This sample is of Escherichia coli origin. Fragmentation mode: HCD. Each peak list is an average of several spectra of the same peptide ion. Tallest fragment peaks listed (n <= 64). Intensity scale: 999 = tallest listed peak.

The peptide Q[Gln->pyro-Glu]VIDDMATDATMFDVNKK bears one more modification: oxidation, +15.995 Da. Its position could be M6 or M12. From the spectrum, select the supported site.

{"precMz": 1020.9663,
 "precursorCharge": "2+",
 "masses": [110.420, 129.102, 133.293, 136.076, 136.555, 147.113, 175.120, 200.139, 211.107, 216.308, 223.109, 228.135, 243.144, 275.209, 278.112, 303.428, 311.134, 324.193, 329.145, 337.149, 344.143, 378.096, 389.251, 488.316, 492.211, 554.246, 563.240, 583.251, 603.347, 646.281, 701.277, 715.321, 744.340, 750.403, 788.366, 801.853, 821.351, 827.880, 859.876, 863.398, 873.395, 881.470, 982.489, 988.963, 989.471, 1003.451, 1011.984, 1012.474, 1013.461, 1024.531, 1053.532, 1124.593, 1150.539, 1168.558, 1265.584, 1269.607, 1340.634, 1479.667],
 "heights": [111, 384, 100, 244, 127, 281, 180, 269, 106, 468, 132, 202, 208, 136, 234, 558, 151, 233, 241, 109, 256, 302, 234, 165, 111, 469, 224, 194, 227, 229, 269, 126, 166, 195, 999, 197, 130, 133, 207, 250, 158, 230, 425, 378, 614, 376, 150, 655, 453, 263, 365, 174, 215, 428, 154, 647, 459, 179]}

M6 accounts for y10 at 1168.558, y11 at 1269.607 and y12 at 1340.634, which M12 cannot do. Q[Gln->pyro-Glu]VIDDM[Oxidation]ATDATMFDVNKK, modified at M6.

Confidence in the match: almost certain, 99%
Fragment matches: y1 +K at 147.113 | y2 +K at 275.209 | y3 +N at 389.251 | y4 +V at 488.316 | y5 +D at 603.347 | y6 +F at 750.403 | y7 +M at 881.470 | y8 +T at 982.489 | y9 +A at 1053.532 | y10 +D at 1168.558 | y11 +T at 1269.607 | y12 +A at 1340.634 | y13^2+ +M[Oxidation] at 744.340 | y14^2+ +D at 801.853 | b2 +Q[Gln->pyro-Glu]V at 211.107 | b3 +I at 324.193 | b5 +DD at 554.246 | b6 +M[Oxidation] at 701.277 | y1-H2O at 129.102 | y10-H2O at 1150.539 | p-CH4SO^2+ at 988.963 | p-H2O^2+ at 1011.984 | p-NH3^2+ at 1012.474 | internal NK at 243.144 | internal DVN at 329.145 | internal IDD at 344.143 | internal DDM[Oxidation] at 378.096 | p-CH4SO^2+ isotope at 989.471